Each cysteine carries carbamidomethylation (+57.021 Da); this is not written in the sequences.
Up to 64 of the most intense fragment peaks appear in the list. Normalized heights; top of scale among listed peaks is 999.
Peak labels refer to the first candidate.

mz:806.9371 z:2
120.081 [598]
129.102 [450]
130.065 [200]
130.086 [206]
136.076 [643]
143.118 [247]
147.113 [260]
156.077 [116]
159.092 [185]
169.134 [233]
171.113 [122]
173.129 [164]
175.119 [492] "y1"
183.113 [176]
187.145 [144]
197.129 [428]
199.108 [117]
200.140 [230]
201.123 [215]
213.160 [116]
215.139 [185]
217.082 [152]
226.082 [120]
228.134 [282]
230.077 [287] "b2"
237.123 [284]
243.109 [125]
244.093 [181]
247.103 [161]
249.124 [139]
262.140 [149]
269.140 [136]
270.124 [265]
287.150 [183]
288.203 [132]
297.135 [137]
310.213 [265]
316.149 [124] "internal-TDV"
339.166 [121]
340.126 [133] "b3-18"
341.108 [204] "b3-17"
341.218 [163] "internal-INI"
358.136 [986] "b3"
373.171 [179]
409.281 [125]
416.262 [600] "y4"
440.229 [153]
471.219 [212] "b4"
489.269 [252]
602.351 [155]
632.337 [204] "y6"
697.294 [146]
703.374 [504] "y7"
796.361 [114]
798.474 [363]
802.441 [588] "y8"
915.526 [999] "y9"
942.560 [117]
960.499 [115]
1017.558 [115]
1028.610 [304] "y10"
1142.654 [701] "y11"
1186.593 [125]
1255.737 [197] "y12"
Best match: NDQINILVATDVAAR (99%)
PTMs: none | Matched intensity: 41% | Bonds covered: 10 of 14 | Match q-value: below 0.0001 | Protein match: DEAD-box ATP-dependent RNA helicase CshA (cshA, Q99SH6) | Residues: 288-302 | Observed mass: 1611.860 Da | Order taken from the database: N1-D2, T10-D11, V12-A14

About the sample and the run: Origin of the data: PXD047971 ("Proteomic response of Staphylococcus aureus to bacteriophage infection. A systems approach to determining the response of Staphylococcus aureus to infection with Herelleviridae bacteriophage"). The sample analysed here came from Staphylococcus aureus. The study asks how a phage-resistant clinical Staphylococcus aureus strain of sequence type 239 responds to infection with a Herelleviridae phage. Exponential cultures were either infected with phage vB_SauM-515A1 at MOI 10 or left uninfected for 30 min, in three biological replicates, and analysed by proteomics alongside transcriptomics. Sample conditions: strain: SA191REV (sequence type 239); material: cells; medium: LB. Digestion protease: trypsin. MS/MS acquired on Q Exactive HF.